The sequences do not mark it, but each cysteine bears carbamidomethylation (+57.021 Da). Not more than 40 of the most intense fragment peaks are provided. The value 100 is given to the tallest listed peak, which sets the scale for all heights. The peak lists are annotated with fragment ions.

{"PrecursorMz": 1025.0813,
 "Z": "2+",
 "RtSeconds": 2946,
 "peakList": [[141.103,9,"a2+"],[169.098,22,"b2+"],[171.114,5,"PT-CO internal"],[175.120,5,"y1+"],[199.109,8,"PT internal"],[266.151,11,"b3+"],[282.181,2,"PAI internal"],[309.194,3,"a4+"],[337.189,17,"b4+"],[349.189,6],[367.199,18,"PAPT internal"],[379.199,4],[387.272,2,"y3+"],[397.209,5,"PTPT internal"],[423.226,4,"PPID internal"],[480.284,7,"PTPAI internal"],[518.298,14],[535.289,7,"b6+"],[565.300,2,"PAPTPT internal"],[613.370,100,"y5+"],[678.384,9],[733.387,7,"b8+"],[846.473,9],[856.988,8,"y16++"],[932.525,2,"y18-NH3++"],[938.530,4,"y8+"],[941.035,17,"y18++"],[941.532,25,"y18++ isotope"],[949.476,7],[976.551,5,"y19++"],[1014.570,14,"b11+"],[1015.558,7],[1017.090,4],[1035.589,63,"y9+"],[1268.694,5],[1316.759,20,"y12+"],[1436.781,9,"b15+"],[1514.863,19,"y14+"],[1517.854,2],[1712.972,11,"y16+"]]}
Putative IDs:
#1 PAPAPTPTPAIPPIDPEVLR (0.99)
Molecular formula: C95H153N23O27; Error: +8.5 ppm; Bonds covered: 11 of 19; Source protein: BLOC-1-related complex subunit 6 (BORCS6, Q96GS4); Organism: Homo sapiens; Order taken from the database: P5-T6, P7-T8, P9-I11, P13-D15, P16-E17, V18-L19

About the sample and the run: Source species: Homo sapiens. MS/MS fragmentation: HCD.